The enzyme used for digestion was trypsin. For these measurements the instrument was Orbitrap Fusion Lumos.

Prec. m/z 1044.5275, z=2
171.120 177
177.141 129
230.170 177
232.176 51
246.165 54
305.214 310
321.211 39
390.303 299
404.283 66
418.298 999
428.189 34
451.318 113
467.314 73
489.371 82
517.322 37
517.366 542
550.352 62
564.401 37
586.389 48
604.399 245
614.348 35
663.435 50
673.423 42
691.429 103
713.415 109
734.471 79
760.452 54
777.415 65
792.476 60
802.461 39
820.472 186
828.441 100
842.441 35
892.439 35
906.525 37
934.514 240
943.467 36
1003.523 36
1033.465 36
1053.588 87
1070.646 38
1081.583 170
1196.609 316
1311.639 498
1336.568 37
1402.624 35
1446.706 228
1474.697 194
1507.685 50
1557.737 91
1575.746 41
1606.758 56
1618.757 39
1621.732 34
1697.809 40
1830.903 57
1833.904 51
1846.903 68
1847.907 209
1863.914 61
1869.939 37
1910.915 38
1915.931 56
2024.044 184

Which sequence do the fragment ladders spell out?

Neutral precursor mass: 2087.040 Da, from m/z 1044.5275 at charge 2+.

Starting from water plus a proton (19.018), the y series reads from the C-terminus:
y1 451.318: +432.300 = K(+304.21)
y2 614.348: +163.030 = M(+31.99)
y3 777.415: +163.067 = Y
y4 892.439: +115.024 = D
MH+ - last y ion: 1195.61 = a gap, not read here

Reading the b ions from the N-terminus, with a proton (1.007) as the start:
b1 418.298: +417.291 = L/I with the terminal +304.21
b2 517.366: +99.068 = V
b3 604.399: +87.033 = S
b4 691.429: +87.030 = S
b5 820.472: +129.043 = E
b6 934.514: +114.042 = N
b7 1081.583: +147.069 = F
b8 1196.609: +115.026 = D
b9 1311.639: +115.030 = D
b10 1474.697: +163.058 = Y
Gap between the last b ion and the whole peptide (MH+, less water): 595.34 = a gap, not read here

The assignment is (tmtpro)-LVSSENFDDYM(diox)K(tmtpro), and calculation gives its mass as 2087.038 Da. These steps cannot tell L from I.

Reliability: fairly high, 90%
Peak identities: 305.21 cleaved tag | 390.30 a1 | 418.30 b1 | 451.32 y1 | 489.37 a2 | 517.37 b2 | 586.39 b3-18 | 604.40 b3 | 614.35 y2 | 663.44 a4 | 673.42 b4-18 | 691.43 b4 | 777.42 y3 | 792.48 a5 | 802.46 b5-18 | 820.47 b5 | 892.44 y4 | 906.53 a6 | 934.51 b6 | 1053.59 a7 | 1081.58 b7 | 1196.61 b8 | 1311.64 b9 | 1446.71 a10 | 1474.70 b10